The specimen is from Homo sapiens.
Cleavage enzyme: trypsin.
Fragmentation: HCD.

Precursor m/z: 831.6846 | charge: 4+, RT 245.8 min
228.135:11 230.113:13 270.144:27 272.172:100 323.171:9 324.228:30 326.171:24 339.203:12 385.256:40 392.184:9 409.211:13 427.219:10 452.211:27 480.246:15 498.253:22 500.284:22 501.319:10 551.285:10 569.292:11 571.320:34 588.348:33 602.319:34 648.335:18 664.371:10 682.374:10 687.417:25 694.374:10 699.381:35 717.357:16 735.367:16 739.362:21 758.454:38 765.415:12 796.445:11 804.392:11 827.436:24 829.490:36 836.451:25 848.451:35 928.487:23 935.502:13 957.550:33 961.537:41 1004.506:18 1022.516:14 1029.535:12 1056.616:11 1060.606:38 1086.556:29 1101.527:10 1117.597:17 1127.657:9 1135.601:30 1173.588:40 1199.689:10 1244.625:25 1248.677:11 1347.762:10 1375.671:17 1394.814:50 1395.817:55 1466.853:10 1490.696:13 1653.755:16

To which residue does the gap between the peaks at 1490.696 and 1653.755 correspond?
Spacing 163.059 -> tyrosine (Y), residue mass 163.063.

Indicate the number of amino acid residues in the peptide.
31 amino acid residues.

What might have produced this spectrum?
TSVPPQEPVSIIVPIIYDMASGTTQQADIPR (0.99)

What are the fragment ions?
  272.172 y2
  385.256 y3
  500.284 y4
  571.320 y5
  699.381 y6
  827.436 y7
  928.487 y8
  1029.535 y9
  1086.556 y10
  1173.588 y11
  1244.625 y12
  1375.671 y13
  1490.696 y14
  1653.755 y15
  739.362 b7
  1022.516 b10
  1135.601 b11
  1248.677 b12
  1347.762 b13
  270.144 b3-H2O
  1004.506 b10-H2O
  1117.597 b11-H2O
  230.113 int(TQ)
  323.171 int(PPQ)
  324.228 int(PII)
  326.171 int(EPV)
  392.184 int(IYD)
  551.285 int(PQEPV)
  602.319 int(PIIYD)
  648.335 int(PPQEPV)

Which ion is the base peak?
Peak m/z 272.172 -> y2: the last 2 residues (PR), charge 1+.